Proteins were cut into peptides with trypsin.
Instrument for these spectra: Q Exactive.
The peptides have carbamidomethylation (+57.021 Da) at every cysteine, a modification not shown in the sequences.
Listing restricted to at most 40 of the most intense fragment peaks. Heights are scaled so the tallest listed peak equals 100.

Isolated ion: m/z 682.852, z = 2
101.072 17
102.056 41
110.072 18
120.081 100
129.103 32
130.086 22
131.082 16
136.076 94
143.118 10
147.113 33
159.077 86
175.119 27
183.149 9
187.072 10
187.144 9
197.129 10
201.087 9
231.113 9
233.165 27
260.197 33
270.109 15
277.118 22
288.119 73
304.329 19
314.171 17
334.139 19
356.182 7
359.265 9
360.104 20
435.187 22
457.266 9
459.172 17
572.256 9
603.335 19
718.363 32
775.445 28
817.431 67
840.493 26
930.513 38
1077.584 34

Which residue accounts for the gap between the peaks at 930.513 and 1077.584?
The two peaks differ by 147.071; this matches phenylalanine (F), residue mass 147.068.

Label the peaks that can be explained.
ion	m/z
F immonium	120.081
b2	159.077
b3	288.119
y7	817.431
E immonium	102.056
y8	930.513
y9	1077.584
y1	147.113
y2	260.197
y1-H2O	129.103
y6	718.363
b4	435.187
y1-NH3	130.086
internal-EF	277.118
internal-DED	360.104
y5	603.335
internal-GEF	334.139
internal-VDED	459.172
a2	131.082
b3-H2O	270.109
internal-GE	187.072
y3	359.265
y4-NH3	457.266

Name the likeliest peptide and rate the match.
{"TGEFLVDEDVLK": "99%"}

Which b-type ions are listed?
b2, b3 and b4.

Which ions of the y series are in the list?
y1, y2, y3, y5, y6, y7, y8 and y9.